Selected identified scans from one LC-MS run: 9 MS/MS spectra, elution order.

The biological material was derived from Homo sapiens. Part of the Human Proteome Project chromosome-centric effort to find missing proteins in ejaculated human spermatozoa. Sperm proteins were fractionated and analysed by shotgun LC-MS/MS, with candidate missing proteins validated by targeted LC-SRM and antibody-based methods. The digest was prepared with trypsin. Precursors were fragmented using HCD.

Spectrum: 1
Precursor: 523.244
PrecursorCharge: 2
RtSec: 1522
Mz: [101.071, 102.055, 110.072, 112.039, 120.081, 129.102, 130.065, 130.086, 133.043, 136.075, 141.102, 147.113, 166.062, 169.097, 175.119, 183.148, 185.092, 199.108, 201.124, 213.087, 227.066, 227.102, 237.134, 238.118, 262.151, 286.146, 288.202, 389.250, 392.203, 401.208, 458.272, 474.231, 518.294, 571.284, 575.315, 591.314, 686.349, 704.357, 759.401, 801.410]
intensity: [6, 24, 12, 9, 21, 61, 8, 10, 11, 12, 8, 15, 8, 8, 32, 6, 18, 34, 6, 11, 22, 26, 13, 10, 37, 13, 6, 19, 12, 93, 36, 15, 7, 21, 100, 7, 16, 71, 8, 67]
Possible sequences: {"[Acetyl]-SDPEGETLR": "99%"}
Modifications: acetylation on the N-terminus
Calculated mass: 1044.4724 Da
Share of listed intensity explained: 61%
Ions assigned: 102.06 = a1, 175.12 = y1, 185.09 = internal DP-CO, 199.11 = internal PE-CO, 213.09 = internal DP, 227.07 = b2-H2O, 227.10 = internal PE, 288.20 = y2, 389.25 = y3, 392.20 = y7-H2O(2+), 401.21 = y7(2+), 518.29 = y4, 575.32 = y5, 686.35 = y6-H2O, 704.36 = y6, 801.41 = y7

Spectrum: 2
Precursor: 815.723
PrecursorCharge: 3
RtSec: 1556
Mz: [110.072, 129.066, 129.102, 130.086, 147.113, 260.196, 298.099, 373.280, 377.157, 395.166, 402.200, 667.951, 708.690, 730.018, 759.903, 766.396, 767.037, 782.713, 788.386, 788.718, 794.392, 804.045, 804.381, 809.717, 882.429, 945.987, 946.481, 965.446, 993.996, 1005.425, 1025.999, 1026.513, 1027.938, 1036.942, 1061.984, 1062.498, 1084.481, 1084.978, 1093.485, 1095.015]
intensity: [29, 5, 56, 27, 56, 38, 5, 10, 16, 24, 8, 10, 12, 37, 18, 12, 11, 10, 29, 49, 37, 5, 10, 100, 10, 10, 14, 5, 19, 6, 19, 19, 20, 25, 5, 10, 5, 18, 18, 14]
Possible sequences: {"EQHC[Carbamidomethyl]KEDSERLM[Oxidation]EQQGALLK": "90%"}
Modifications: carbamidomethylation on C4 and oxidation on M12
Calculated mass: 2444.1424 Da
Share of listed intensity explained: 73%
Ions assigned: 110.07 = immonium H, 129.07 = internal GA, 129.10 = y1-H2O, 130.09 = y1-NH3, 147.11 = y1, 260.20 = y2, 298.10 = internal HC[Carbamidomethyl], 373.28 = y3, 377.16 = b3-H2O, 395.17 = b3, 730.02 = y18(3+), 759.90 = y13(2+), 794.39 = prec-CH4SO(3+), 809.72 = prec-H2O(3+), 945.99 = y16(2+), 946.48 = y16(2+) M+1, 994.00 = y17-CH4SO(2+), 1026.00 = y17(2+), 1027.94 = b17-H2O(2+), 1036.94 = b17(2+), 1084.48 = b18-H2O(2+), 1084.98 = b18-NH3(2+), 1093.49 = b18(2+)

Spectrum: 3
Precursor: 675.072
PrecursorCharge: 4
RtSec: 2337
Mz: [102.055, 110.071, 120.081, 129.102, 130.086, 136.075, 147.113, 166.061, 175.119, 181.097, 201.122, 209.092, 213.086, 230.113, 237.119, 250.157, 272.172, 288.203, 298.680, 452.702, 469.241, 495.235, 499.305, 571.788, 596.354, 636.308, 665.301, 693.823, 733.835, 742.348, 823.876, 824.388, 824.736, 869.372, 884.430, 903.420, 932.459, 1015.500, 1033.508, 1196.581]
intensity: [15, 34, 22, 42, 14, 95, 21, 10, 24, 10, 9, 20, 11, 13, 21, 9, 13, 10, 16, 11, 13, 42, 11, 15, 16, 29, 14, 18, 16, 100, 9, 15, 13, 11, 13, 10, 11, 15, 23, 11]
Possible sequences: {"EPGDQRPLGTYPDEHFTEEAPRR": "90%"}
Modifications: none
Calculated mass: 2696.2579 Da
Share of listed intensity explained: 66%
Ions assigned: 102.06 = a1, 110.07 = immonium H, 120.08 = immonium F, 136.08 = immonium Y, 175.12 = y1, 209.09 = b2-H2O, 213.09 = internal PD, 250.16 = y4(2+), 495.24 = y12(3+), 499.31 = y4, 571.79 = y9(2+), 636.31 = y10(2+), 665.30 = b6-H2O, 693.82 = y11(2+), 733.84 = y12-NH3(2+), 742.35 = y12(2+), 823.88 = y13(2+), 824.39 = y21(3+), 932.46 = b9-H2O, 1033.51 = b10-H2O, 1196.58 = b11-H2O

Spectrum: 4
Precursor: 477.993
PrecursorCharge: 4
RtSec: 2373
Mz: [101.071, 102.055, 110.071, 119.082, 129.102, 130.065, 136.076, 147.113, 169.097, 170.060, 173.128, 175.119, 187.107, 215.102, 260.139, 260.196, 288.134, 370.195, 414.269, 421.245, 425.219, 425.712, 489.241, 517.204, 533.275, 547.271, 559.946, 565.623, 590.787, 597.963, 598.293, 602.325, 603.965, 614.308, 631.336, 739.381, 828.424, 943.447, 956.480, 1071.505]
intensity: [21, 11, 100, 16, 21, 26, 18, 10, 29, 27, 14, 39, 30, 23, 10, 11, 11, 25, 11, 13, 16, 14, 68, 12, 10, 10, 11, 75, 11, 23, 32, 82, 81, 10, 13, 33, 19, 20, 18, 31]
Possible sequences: {"VDSLNREVEQHLNAER": "90%"}
Modifications: none
Calculated mass: 1907.9450 Da
Share of listed intensity explained: 59%
Ions assigned: 101.07 = immonium Q, 102.06 = immonium E, 110.07 = immonium H, 175.12 = y1, 187.11 = a2, 215.10 = b2, 370.20 = y6(2+), 425.22 = y7-H2O(2+), 425.71 = y7-NH3(2+), 489.24 = y4, 565.62 = y14(3+), 602.33 = y5, 603.97 = y15(3+), 739.38 = y6

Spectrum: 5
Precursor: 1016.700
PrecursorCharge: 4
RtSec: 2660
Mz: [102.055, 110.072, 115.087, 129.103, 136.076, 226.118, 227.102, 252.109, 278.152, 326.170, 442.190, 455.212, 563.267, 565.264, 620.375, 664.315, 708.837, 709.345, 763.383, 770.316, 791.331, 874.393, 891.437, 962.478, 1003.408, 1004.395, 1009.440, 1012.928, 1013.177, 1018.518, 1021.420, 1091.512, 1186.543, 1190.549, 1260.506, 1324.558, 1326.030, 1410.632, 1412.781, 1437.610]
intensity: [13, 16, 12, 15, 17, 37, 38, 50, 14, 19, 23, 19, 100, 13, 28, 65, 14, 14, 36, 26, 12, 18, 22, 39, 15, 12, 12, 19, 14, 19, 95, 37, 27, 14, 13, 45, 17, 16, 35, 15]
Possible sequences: {"HNPPSEETEPQTDTEPNERSEDQPEVEAQVTPGMMK": "90%"}
Modifications: none
Calculated mass: 4062.7695 Da
Share of listed intensity explained: 74%
Ions assigned: 102.06 = immonium E, 110.07 = immonium H, 129.10 = y1-H2O, 226.12 = internal PQ, 227.10 = internal EP, 252.11 = b2, 278.15 = y2, 326.17 = internal PEV, 442.19 = internal PQTD, 455.21 = internal PEVE, 563.27 = y5, 664.32 = y6, 708.84 = y13(2+), 709.35 = y13(2+) M+1, 763.38 = y7, 791.33 = b7, 891.44 = y8, 962.48 = y9, 1003.41 = b9-H2O, 1004.40 = b9-NH3, 1021.42 = b9, 1091.51 = y10, 1186.54 = y21(2+), 1324.56 = b23(2+), 1437.61 = b25(2+)

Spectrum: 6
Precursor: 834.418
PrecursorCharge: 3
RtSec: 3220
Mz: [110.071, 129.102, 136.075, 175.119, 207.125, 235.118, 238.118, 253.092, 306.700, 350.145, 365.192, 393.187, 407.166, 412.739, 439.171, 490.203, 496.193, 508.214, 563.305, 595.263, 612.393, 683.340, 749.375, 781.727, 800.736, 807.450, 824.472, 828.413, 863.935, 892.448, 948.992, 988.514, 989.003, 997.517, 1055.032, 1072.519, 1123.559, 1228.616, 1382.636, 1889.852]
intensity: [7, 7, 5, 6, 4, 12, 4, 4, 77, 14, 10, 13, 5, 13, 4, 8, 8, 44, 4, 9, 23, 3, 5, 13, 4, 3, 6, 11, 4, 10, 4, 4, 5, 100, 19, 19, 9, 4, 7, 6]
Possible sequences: {"TGPHDPLGGASSLGEATEPDPLRAR": "90%"}
Modifications: none
Calculated mass: 2500.2306 Da
Share of listed intensity explained: 87%
Ions assigned: 110.07 = immonium H, 175.12 = y1, 207.13 = internal PH-CO, 235.12 = internal PH, 238.12 = b3-H2O, 253.09 = internal HD, 306.70 = y5(2+), 350.15 = internal PHD, 365.19 = a4, 393.19 = b4, 407.17 = internal GPHD, 412.74 = y7(2+), 490.20 = b5-H2O, 508.21 = b5, 563.31 = y10(2+), 612.39 = y5, 749.38 = y22(3+), 781.73 = y23(3+), 800.74 = y24(3+), 807.45 = y7-NH3, 824.47 = y7, 828.41 = prec-H2O(3+), 863.94 = y17(2+), 892.45 = y18(2+), 948.99 = y19(2+), 988.51 = y20-H2O(2+), 989.00 = y20-NH3(2+), 997.52 = y20(2+), 1055.03 = y21(2+), 1123.56 = y22(2+), 1889.85 = b20

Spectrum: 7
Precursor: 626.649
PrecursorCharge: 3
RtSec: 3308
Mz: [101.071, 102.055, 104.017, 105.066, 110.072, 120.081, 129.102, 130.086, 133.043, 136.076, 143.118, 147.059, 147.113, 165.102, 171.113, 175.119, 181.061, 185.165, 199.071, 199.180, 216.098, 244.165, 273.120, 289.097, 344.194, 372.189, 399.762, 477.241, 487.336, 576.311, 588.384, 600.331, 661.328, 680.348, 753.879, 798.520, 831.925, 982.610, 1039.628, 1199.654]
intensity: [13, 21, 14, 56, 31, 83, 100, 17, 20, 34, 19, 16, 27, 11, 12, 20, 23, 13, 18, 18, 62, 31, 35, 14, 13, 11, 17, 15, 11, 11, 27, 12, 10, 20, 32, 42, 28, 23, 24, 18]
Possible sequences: {"SQGVFC[Carbamidomethyl]C[Carbamidomethyl]GPSPLTAIRK": "99%"}
Modifications: carbamidomethylation on C6 and carbamidomethylation on C7
Calculated mass: 1876.9288 Da
Share of listed intensity explained: 64%
Ions assigned: 101.07 = immonium Q, 120.08 = immonium F, 129.10 = y1-H2O, 130.09 = y1-NH3, 133.04 = immonium C(cam), 147.11 = y1, 199.07 = b2-NH3, 216.10 = b2, 273.12 = b3, 344.19 = a4, 372.19 = b4, 399.76 = y7(2+), 487.34 = y4, 588.38 = y5, 600.33 = y11(2+), 680.35 = y12(2+), 753.88 = y13(2+), 798.52 = y7, 831.93 = y15(2+), 982.61 = y9, 1039.63 = y10, 1199.65 = y11

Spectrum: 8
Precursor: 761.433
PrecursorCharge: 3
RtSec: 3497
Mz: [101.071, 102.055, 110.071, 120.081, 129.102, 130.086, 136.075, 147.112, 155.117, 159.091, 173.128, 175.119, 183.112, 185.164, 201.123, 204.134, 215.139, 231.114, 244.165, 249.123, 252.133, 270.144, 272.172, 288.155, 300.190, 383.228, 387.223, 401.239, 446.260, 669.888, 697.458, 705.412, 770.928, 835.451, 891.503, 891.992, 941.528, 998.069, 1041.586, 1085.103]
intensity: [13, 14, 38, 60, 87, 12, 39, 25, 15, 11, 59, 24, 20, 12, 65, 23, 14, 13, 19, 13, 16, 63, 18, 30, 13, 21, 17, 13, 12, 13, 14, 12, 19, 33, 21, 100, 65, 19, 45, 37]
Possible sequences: {"LSSLVIQ[Deamidated]MAHKEIKEKLEGK": "99%"}
Modifications: deamidation on Q7
Calculated mass: 2281.2716 Da
Share of listed intensity explained: 74%
Ions assigned: 102.06 = immonium E, 110.07 = immonium H, 129.10 = y1-H2O, 130.09 = y1-NH3, 147.11 = y1, 173.13 = a2, 183.11 = b2-H2O, 201.12 = b2, 204.13 = y2, 270.14 = b3-H2O, 288.16 = b3, 300.19 = internal SLV, 383.23 = b4-H2O, 387.22 = internal SSLV, 401.24 = b4, 446.26 = y4, 669.89 = y11(2+), 705.41 = y12(2+), 770.93 = y13(2+), 835.45 = y14(2+), 891.99 = y15(2+), 941.53 = y16(2+), 998.07 = y17(2+), 1041.59 = y18(2+), 1085.10 = y19(2+)

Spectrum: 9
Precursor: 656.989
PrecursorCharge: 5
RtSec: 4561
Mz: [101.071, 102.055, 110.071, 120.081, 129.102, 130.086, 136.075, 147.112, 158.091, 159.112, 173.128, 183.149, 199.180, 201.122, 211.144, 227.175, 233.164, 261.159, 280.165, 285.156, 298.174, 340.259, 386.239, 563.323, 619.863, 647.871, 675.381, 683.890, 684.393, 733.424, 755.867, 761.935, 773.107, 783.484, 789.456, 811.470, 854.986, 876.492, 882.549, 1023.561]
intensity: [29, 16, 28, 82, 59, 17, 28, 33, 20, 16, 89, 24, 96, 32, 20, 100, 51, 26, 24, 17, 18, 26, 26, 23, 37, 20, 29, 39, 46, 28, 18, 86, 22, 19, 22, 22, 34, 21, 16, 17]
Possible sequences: {"LLLFSPSVVHLGVPLSVGVQLQDVPRGQVVK": "90%"}
Modifications: none
Calculated mass: 3279.9071 Da
Share of listed intensity explained: 84%
Ions assigned: 101.07 = immonium Q, 110.07 = immonium H, 120.08 = immonium F, 129.10 = y1-H2O, 130.09 = y1-NH3, 147.11 = y1, 173.13 = y3(2+), 183.15 = internal PL-CO, 199.18 = a2, 201.12 = internal LS, 211.14 = internal PL, 227.18 = b2, 233.16 = internal LF-CO, 261.16 = internal LF, 280.17 = internal PLS-H2O, 285.16 = internal GVQ, 298.17 = internal PLS, 340.26 = b3, 563.32 = y10(2+), 619.86 = y11(2+), 675.38 = y12-NH3(2+), 683.89 = y12(2+), 684.39 = y12(2+) M+1, 733.42 = y13(2+), 761.94 = y14(2+), 783.48 = y7, 811.47 = y15(2+), 854.99 = y16(2+), 882.55 = y8